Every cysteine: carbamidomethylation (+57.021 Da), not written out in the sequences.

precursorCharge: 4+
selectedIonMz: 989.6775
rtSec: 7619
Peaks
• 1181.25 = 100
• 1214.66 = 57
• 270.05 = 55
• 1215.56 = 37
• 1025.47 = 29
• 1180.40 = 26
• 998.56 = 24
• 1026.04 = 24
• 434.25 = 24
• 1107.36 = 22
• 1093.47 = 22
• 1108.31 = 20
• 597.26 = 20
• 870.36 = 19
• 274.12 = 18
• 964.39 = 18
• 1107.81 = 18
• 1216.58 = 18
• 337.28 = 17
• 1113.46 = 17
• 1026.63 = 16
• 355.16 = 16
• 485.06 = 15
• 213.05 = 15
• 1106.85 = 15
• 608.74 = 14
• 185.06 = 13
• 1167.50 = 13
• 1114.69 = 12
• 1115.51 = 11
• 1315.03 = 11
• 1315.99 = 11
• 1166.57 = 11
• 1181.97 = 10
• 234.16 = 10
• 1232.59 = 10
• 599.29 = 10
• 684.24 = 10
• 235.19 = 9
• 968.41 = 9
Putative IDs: {"VYSYAHGWMHQGWNCGDYFPDGITN[Deamidated]GASWYSLSK": "probable"}
Calculated monoisotopic mass: 3954.6831 Da
Explained intensity: 40%
Bond coverage: 13 of 33
Organism: Mus musculus
Marked peaks: 234.16: y2, 434.25: y4, 597.26: y5, 684.24: b17^3+, 870.36: y7, 964.39: b8, 998.56: y9, 1025.47: b17^2+, 1107.36: b18^2+, 1113.46: y10, 1180.40: b19^2+, 1214.66: y11, 1215.56: y11 13C, 1232.59: b10, 1315.03: b22^2+

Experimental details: The sample material stems from Mus musculus. Digestion was done with trypsin. Expect fragment mass errors of up to 0.5 m/z.